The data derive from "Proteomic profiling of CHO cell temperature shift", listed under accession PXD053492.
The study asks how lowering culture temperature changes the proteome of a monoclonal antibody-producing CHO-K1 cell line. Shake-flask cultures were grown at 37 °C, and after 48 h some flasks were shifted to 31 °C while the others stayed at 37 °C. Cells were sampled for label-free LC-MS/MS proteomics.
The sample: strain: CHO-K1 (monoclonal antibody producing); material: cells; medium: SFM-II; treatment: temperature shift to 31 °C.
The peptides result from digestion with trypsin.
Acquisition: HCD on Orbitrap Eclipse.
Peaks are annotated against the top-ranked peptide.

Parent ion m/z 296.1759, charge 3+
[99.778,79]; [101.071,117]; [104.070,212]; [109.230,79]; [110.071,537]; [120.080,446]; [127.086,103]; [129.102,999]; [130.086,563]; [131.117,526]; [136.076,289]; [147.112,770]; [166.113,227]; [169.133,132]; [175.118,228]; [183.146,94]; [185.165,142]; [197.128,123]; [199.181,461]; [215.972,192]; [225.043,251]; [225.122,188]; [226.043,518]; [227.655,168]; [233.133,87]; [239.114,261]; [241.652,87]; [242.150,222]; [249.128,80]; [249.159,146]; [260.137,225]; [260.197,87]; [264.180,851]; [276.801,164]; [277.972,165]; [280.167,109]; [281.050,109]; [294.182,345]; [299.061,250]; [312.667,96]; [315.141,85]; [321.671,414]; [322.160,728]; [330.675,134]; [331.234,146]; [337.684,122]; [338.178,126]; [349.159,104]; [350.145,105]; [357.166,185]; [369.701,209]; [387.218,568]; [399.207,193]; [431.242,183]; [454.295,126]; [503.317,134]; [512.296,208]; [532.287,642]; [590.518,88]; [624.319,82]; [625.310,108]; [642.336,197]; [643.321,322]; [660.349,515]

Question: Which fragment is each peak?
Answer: 147.112 [y1 +K] | 294.182 [y2 +F] | 431.242 [y3 +H] | 532.287 [y4 +T] | 660.349 [y5 +Q] | 330.675 [y5(2+)] | 387.218 [y6(2+) +L] | 129.102 [y1-H2O] | 130.086 [y1-NH3] | 642.336 [y5-H2O] | 643.321 [y5-NH3] | 321.671 [y5-H2O(2+)] | 322.160 [y5-NH3(2+)] | 199.181 [a2] | 239.114 [int(TH)] | 242.150 [int(LQ)] | 101.071 [imm(Q)] | 110.071 [imm(H)] | 120.080 [imm(F)]

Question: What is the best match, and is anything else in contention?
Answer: LLQTHFK, confident

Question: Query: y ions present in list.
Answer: y1, y2, y3, y4, y5 and y6.